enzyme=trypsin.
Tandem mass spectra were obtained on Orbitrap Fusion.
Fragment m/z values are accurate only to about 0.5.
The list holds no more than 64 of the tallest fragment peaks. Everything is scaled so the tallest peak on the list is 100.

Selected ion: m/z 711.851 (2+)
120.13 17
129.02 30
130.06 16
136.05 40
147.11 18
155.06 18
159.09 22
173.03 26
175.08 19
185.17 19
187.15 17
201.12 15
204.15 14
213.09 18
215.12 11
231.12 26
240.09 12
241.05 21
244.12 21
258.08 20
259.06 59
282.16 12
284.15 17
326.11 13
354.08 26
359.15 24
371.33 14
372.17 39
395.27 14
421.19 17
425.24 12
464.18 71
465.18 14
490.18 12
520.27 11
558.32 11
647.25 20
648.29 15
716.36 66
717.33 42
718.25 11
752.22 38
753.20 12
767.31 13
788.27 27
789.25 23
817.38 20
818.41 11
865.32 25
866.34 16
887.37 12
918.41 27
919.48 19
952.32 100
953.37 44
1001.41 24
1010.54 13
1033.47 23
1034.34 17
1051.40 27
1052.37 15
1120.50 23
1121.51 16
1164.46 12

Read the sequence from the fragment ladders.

In neutral form, the 2+ precursor at m/z 711.851 has a mass of 1421.687 Da.

y series (read from the C-terminus; start 19.018, water plus a proton):
y1 147.11: +128.09 = K/Q
y2 204.15: +57.04 = G
y4 464.18: +260.03 = possibly E + M, or F + L/I, or L/I + M(+15.99), or P + Y
y6 752.22: +288.04 = possibly C(+57.02) + K/Q
y7 865.32: +113.10 = L/I
y8 952.32: +87.00 = S
y9 1051.40: +99.08 = V
y10 1164.46: +113.06 = L/I
Subtracting the last y ion from MH+: 258.23 = a gap consistent with E + E

From a start of one proton (1.007), the b ions read from the N-terminal end:
b2 259.06: +258.05 = a gap consistent with E + E
b3 372.17: +113.11 = L/I
b? 558.32: +186.15 = possibly W, or A + D, or E + G, or S + V

These singly charged ions give only part of the sequence: [gap 258.05]LVSL[gap 288.04][gap 260.03]G(K/Q). Read L as L or I.

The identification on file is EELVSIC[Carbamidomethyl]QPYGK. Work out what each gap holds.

Gap 258.05 -> EE (258.085)
Gap 288.04 -> C[Carbamidomethyl]Q (288.089)
Gap 260.03 -> PY (260.116)
Calculated mass 1421.686 Da; observed 1421.687 Da.

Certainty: 99%
Explained peaks: 147.11: y(1); 204.15: y(2); 464.18: y(4); 752.22: y(6); 865.32: y(7); 952.32: y(8); 1051.40: y(9); 1164.46: y(10); 647.25: y(11)^2; 259.06: b(2); 372.17: b(3); 558.32: b(5); 129.02: y(1)-H2O; 1033.47: y(9)-H2O; 241.05: b(2)-H2O; 354.08: b(3)-H2O; 136.05: immonium Y; 465.18: y(4) iso1; 753.20: y(6) iso1; 866.34: y(7) iso1; 953.37: y(8) iso1; 1034.34: y(9)-H2O iso1; 1052.37: y(9) iso1